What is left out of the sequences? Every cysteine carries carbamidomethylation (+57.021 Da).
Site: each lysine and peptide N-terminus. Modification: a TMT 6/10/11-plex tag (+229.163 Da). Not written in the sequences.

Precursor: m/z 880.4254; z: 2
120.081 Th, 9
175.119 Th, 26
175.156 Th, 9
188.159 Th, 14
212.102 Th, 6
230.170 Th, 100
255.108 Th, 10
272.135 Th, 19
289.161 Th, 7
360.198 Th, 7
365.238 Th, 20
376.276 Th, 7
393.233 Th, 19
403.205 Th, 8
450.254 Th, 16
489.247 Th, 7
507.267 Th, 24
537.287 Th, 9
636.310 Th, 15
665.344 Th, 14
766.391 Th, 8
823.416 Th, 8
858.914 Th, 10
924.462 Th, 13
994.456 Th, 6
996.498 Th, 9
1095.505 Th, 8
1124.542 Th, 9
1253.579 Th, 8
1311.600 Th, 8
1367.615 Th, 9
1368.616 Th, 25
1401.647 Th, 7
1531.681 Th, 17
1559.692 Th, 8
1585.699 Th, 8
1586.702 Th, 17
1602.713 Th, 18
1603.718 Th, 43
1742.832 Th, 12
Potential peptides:
1. YGSQTGTAEEFANR (99%)
Monoisotopic mass: 1758.8376 Da
Backbone bonds with an ion: 12 of 13
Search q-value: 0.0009
Protein: NADPH--cytochrome P450 reductase (Por, P37040)
Protein positions: 84-97
Organism: Mus musculus
Observed mass: 1758.836 Da
Ions assigned: intact tag 230.170 | y1 175.119 | y4 507.267 | a1 365.238 | b1 393.233 | y2-NH3 272.135 | b2 450.254 | y5 636.310 | b4 665.344 | b7 924.462 | imm F 120.081 | b9 1124.542 | y13 1367.615 | b3 537.287 | b10 1253.579 | y10 1095.505 | b5 766.391 | b6 823.416 | y3 360.198 | y2 289.161 | y9 994.456

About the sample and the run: Sample source (organism): Mus musculus. The sample: strain: C57BL/6J; genotype: wild type. For digestion, trypsin was used. Which instrument? Orbitrap Fusion Lumos.